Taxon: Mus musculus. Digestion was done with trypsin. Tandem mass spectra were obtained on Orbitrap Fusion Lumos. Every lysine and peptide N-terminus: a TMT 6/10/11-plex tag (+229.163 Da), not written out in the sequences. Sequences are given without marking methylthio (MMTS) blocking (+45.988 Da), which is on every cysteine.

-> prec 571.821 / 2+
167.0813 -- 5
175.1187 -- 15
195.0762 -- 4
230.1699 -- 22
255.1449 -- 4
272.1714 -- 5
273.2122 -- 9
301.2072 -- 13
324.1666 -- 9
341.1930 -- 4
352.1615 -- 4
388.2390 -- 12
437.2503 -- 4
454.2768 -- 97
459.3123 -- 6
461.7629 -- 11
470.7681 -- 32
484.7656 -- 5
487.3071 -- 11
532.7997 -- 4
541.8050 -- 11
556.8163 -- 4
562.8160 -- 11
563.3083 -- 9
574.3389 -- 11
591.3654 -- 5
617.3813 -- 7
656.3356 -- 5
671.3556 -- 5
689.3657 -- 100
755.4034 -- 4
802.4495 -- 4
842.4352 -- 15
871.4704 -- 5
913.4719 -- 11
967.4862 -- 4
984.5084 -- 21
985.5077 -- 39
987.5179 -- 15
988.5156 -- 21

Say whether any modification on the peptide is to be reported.
Yes. To report: dehydration on S7.

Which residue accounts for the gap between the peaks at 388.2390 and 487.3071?
The spacing of 99.0681 matches valine (V), whose residue mass is 99.0684.

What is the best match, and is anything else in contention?
ASVSDLS[-18.0106]PR, 0.90

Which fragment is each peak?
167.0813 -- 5 internal-S[-18.0106]P
175.1187 -- 15 y1
195.0762 -- 4 n/a
230.1699 -- 22 tag ion
255.1449 -- 4 y2-NH3
272.1714 -- 5 y2
273.2122 -- 9 a1
301.2072 -- 13 b1
324.1666 -- 9 y3-NH3
341.1930 -- 4 y3
352.1615 -- 4 n/a
388.2390 -- 12 b2
437.2503 -- 4 y4-NH3
454.2768 -- 97 y4
459.3123 -- 6 a3
461.7629 -- 11 n/a
470.7681 -- 32 n/a
484.7656 -- 5 n/a
487.3071 -- 11 b3
532.7997 -- 4 n/a
541.8050 -- 11 n/a
556.8163 -- 4 n/a
562.8160 -- 11 prec-H2O^2+
563.3083 -- 9 prec-NH3^2+
574.3389 -- 11 b4
591.3654 -- 5 n/a
617.3813 -- 7 n/a
656.3356 -- 5 y6
671.3556 -- 5 b5-H2O
689.3657 -- 100 b5
755.4034 -- 4 y7
802.4495 -- 4 b6
842.4352 -- 15 y8
871.4704 -- 5 b7
913.4719 -- 11 n/a
967.4862 -- 4 n/a
984.5084 -- 21 n/a
985.5077 -- 39 n/a
987.5179 -- 15 n/a
988.5156 -- 21 n/a

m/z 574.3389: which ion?
m/z 574.3389 = b4; the first 4 residues (ASVS), charge 1+.